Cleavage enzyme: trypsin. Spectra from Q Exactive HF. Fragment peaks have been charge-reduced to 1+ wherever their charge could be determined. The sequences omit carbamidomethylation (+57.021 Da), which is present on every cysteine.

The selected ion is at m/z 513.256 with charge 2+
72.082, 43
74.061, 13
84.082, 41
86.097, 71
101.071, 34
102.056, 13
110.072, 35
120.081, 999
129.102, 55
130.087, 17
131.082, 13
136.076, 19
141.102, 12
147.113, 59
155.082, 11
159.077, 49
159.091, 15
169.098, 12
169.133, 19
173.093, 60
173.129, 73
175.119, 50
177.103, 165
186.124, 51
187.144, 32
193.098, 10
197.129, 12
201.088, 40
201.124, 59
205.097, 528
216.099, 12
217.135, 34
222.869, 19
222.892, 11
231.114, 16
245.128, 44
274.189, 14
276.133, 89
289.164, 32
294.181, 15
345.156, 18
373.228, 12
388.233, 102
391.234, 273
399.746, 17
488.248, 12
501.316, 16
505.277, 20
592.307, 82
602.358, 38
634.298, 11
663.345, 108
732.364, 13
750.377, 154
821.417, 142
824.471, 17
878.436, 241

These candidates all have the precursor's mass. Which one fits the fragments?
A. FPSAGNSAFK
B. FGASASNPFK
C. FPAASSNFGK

Chosen: B (FGASASNPFK). b and y ions that find a matching peak: 4 for A, 11 for B and 3 for C.

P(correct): 99%
Peak assignments: immonium K-NH3 84.08 | immonium F 120.08 | y1-H2O+ 129.10 | y1-NH3+ 130.09 | AS-CO internal 131.08 | y1+ 147.11 | AS internal 159.08 | a2+ 177.10 | b2+ 205.10 | GAS internal 216.10 | PF-CO internal 217.14 | PF internal 245.13 | b3+ 276.13 | y2+ 294.18 | b4-H2O+ 345.16 | y3+ 391.23 | y4-NH3+ 488.25 | y4+ 505.28 | y5+ 592.31 | y6+ 663.35 | y7-H2O+ 732.36 | y7+ 750.38 | y8+ 821.42 | y9+ 878.44